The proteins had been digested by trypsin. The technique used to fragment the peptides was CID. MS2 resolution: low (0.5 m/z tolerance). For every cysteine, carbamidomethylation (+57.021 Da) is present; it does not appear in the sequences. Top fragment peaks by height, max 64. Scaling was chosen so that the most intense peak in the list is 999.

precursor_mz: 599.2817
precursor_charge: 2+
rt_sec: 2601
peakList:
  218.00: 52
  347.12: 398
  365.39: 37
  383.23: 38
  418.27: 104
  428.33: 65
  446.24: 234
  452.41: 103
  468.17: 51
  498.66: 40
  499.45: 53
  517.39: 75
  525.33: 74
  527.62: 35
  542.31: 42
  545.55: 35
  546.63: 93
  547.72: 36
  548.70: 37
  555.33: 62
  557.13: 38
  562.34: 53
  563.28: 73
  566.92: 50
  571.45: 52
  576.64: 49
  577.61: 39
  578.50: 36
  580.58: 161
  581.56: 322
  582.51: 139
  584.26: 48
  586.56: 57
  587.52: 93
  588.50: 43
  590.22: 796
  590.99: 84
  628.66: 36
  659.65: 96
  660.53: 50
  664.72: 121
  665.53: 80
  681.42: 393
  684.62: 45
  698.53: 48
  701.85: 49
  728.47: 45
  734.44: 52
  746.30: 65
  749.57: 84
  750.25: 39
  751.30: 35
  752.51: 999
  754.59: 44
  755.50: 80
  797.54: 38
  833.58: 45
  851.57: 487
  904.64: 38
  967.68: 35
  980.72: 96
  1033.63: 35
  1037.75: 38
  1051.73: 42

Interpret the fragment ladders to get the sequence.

The neutral mass of the precursor (m/z 599.2817, 2+) is 1196.549 Da.

Stepping through the y ions from the C-terminus, beginning from water plus a proton (19.018):
y? 365.39: +346.37 = perhaps C(+57.02) + W (order unknown)
y? 452.41: +87.02 = S
y? 580.58: +128.17 = K/Q
y? 681.42: +100.84 = T
y? 752.51: +71.09 = A
y? 851.57: +99.06 = V
y? 980.72: +129.15 = E
y? 1037.75: +57.03 = G
Delta mass, final y ion to intact peptide (MH+): 159.81 = C(+57.02)

The b-ion series, read from the N-terminus, with a start of 1.007 (one proton):
b? 347.12: +346.11 = perhaps C(+57.02) + W (order unknown)
b? 446.24: +99.12 = V
b? 517.39: +71.15 = A
b? 746.30: +228.91 = perhaps D + N, or K/Q + T (order unknown)
b? 904.64: +158.34 = perhaps A + S, or G + T (order unknown)
b? 1051.73: +147.09 = F
Last b ion to MH+ minus water: 127.82 = K/Q

Across the two ladders, b 904.64 to the complement of y 365.39: 71.47 = A

Match: CGEVATQSAFK, calculated mass 1196.550 Da. These steps cannot tell K from Q.

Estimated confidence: 0.99
Ions assigned:
752.51,y(7)
590.22,prec-H2O++
851.57,y(8)
347.12,b(3)
681.42,y(6)
446.24,b(4)
580.58,y(5)
418.27,a(4)
452.41,y(4)
980.72,y(9)
517.39,b(5)
428.33,b(4)-H2O
746.30,b(7)
499.45,b(5)-H2O
562.34,y(5)-H2O
734.44,y(7)-H2O
728.47,b(7)-H2O
1051.73,b(10)
1037.75,y(10)
904.64,b(9)
365.39,y(3)
1033.63,b(10)-H2O